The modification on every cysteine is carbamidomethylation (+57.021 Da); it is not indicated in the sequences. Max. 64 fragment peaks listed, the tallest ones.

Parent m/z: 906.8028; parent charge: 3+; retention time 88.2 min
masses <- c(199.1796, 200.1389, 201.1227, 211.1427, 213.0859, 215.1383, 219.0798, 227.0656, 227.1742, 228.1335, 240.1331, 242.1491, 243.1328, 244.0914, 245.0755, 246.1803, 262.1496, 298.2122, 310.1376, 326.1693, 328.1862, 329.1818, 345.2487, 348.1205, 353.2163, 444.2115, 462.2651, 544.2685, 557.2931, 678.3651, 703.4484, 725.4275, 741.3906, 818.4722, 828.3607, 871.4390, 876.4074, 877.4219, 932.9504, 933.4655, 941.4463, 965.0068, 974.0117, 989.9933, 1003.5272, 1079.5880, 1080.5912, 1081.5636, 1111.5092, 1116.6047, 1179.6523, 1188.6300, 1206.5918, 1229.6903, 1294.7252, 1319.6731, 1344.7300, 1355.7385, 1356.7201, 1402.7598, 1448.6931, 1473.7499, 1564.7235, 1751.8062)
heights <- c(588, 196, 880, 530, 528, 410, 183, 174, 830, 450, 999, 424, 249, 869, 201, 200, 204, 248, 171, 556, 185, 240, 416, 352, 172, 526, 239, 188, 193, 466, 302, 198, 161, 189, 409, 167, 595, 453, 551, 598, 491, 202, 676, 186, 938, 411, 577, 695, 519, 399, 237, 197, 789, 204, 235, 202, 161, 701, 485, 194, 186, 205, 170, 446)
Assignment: M(+15.99)AEYGFLLPDPLPAALGCDVAGVVVK
Probability: 0.90
Competing matches: none in contention
Formula: C124H196N28O36S2; Explained intensity: 18%; Bond coverage: 9 of 25; Organism: Phaeodactylum tricornutum; Stretches of unproven order: M1-A2, Y4-L7, P9-L12, P13-A15, G17-V23, V25-K26
Peaks accounted for: 1003.5272 = y10, 1355.7385 = y14, 941.4463 = b8, 678.3651 = y14^2, 345.2487 = y3, 828.3607 = b7, 1116.6047 = y11, 348.1205 = b3, 246.1803 = y2, 219.0798 = b2

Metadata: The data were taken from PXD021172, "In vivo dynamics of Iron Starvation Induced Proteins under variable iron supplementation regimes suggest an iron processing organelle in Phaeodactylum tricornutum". Sample species: Phaeodactylum tricornutum. The protease used was trypsin. MS instrument: Q Exactive Plus.